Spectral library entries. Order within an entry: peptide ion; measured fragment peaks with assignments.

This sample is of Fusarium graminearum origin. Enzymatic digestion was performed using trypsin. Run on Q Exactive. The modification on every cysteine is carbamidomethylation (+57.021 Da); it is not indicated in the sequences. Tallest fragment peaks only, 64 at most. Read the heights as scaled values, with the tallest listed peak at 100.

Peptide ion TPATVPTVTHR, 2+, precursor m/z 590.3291
84.045 -- 2
84.082 -- 5
86.097 -- 12
101.071 -- 2
102.056 -- 2
110.072 -- 4 = H immonium
115.087 -- 2
120.081 -- 4
129.103 -- 6
130.087 -- 4
136.076 -- 6
141.103 -- 4 = PA-CO internal
147.113 -- 5
155.082 -- 2 = AT-H2O internal
169.098 -- 7 = PA internal
171.113 -- 13 = a2
173.093 -- 2 = AT internal
173.130 -- 6
175.119 -- 12 = y1
186.088 -- 4
199.108 -- 18 = b2
200.139 -- 3
208.108 -- 2
226.119 -- 2
228.135 -- 3
252.135 -- 21 = b3-H2O
262.139 -- 2
270.146 -- 18 = b3
276.157 -- 3
284.162 -- 2 = TVT-H2O internal
302.172 -- 5 = TVT internal
314.149 -- 3
323.208 -- 3
327.167 -- 2
335.171 -- 3
341.219 -- 3
351.203 -- 5
353.183 -- 22 = b4-H2O
355.702 -- 5 = y6^2
369.215 -- 3 = PATV internal
371.194 -- 16 = b4
424.258 -- 3
432.208 -- 2
434.244 -- 3
442.268 -- 5 = a5
452.252 -- 10 = b5-H2O
470.261 -- 4 = b5
530.799 -- 2 = y10-H2O^2
540.304 -- 2
545.273 -- 5
557.312 -- 3
572.320 -- 3
581.329 -- 2 = prec-H2O^2
613.343 -- 3 = y5
625.299 -- 2
666.372 -- 3
692.387 -- 3 = y6-H2O
693.367 -- 5 = y6-NH3
702.348 -- 2
710.396 -- 100 = y6
753.352 -- 2
809.470 -- 17 = y7
910.510 -- 18 = y8
981.549 -- 14 = y9
Est. probability: 0.99